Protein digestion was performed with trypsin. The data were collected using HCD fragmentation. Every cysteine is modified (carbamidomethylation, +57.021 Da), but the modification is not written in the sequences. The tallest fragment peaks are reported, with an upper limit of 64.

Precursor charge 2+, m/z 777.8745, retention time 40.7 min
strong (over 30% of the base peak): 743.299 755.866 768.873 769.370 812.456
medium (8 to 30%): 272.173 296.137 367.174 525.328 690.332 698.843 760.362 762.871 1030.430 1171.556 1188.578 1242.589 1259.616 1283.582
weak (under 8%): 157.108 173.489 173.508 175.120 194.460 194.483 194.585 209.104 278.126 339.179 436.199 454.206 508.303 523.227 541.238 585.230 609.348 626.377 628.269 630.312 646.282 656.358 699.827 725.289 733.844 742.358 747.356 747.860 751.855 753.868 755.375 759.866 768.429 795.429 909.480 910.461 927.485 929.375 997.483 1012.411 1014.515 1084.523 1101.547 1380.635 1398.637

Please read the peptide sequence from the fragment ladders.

At charge 2+, a precursor m/z of 777.8745 gives a neutral mass of 1553.734 Da.

y series from the C-terminal end, starting value H2O + H+ (19.018):
y1 175.120: +156.102 = R
y2 272.173: +97.053 = P
y4 525.328: +253.155 = a gap that may be P + R (this step gives no order)
y5 626.377: +101.049 = T
y6 812.456: +186.079 = W
y7 927.485: +115.029 = D
y8 1014.515: +87.030 = S
y9 1101.547: +87.032 = S
y10 1188.578: +87.031 = S
y11 1259.616: +71.038 = A
What is left from the last y ion to MH+: 295.13 = residues not identified by this step

The b ladder begins at 1.007 (a proton) and is read from the N-terminus:
b? 296.137: +295.130 = residues not identified by this step
b? 367.174: +71.037 = A
b? 454.206: +87.032 = S
b? 541.238: +87.032 = S
b? 628.269: +87.031 = S
b? 743.299: +115.030 = D
b? 929.375: +186.076 = W
b? 1030.430: +101.055 = T
b? 1283.582: +253.152 = a gap that may be P + R (this step gives no order)
b? 1380.635: +97.053 = P
What is left from the last b ion to MH+ less water: 156.10 = R

Putting the steps together: <295.130>ASSSDWT<253.152>PR. This is not a full sequence.

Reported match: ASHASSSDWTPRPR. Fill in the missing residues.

- ASH: calculated 295.128, observed 295.130
- PR: calculated 253.154, observed 253.152
The peptide's calculated mass is 1553.734 Da.

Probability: 99%
Peak annotations: 175.120 y1, 272.173 y2, 525.328 y4, 626.377 y5, 812.456 y6, 927.485 y7, 1014.515 y8, 1101.547 y9, 1188.578 y10, 1259.616 y11, 630.312 y11^2, 698.843 y12^2, 742.358 y13^2, 296.137 b3, 367.174 b4, 454.206 b5, 541.238 b6, 628.269 b7, 743.299 b8, 929.375 b9, 1030.430 b10, 1283.582 b12, 1380.635 b13, 157.108 y1-H2O, 508.303 y4-NH3, 609.348 y5-NH3, 795.429 y6-NH3, 909.480 y7-H2O, 910.461 y7-NH3, 997.483 y8-NH3, 1084.523 y9-NH3, 1171.556 y10-NH3, 1242.589 y11-NH3, 690.332 y12-NH3^2, 733.844 y13-NH3^2, 278.126 b3-H2O, 436.199 b5-H2O, 523.227 b6-H2O, 725.289 b8-H2O, 1012.411 b10-H2O, 339.179 a4, 768.873 prec-H2O^2, 769.370 prec-NH3^2, 209.104 internal HA